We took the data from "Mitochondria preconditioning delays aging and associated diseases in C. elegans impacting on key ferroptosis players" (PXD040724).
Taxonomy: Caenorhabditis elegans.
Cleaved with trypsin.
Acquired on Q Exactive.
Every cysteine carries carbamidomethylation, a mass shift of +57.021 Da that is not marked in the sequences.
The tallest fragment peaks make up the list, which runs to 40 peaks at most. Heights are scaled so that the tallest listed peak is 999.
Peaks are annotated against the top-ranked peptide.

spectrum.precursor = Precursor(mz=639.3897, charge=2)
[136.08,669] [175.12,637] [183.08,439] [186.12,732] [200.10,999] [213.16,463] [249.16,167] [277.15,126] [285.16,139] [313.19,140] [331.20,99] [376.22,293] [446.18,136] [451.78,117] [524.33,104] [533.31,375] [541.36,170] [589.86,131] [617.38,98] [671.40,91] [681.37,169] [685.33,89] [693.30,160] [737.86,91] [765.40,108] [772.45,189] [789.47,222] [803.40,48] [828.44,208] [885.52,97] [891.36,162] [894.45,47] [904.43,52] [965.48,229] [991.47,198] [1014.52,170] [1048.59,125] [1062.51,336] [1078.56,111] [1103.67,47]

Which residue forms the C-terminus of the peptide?
Arginine, symbol R.

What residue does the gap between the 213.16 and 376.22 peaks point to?
Gap of 163.06 observed, consistent with residue mass 163.06 for tyrosine (Y).

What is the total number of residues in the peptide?
It has 10 residues.

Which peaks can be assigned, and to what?
175.12 [y1 +R], 541.36 [y4 +PIR], 789.47 [y6 +TF], 451.78 [y7^2 +I], 533.31 [y8^2 +Y], 589.86 [y9^2 +L], 213.16 [b2 +VL], 376.22 [b3 +Y], 1103.67 [b9], 524.33 [y4-NH3], 671.40 [y5-NH3], 772.45 [y6-NH3], 885.52 [y7-NH3], 1048.59 [y8-NH3], 249.16 [LY-CO internal], 277.15 [LY internal], 136.08 [immonium Y]

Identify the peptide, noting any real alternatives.
1. VLYITFPIRR (99%)

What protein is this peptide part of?
Glutamate dehydrogenase (gdh-1, Q23621), residues 93 to 102.

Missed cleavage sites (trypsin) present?
Yes, 1; the enzyme did not cut after R9.

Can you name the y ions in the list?
y1, y4, y6, y7, y8 and y9.

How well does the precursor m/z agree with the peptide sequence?
The theoretical m/z is 639.3901, which gives an error of -0.6 ppm.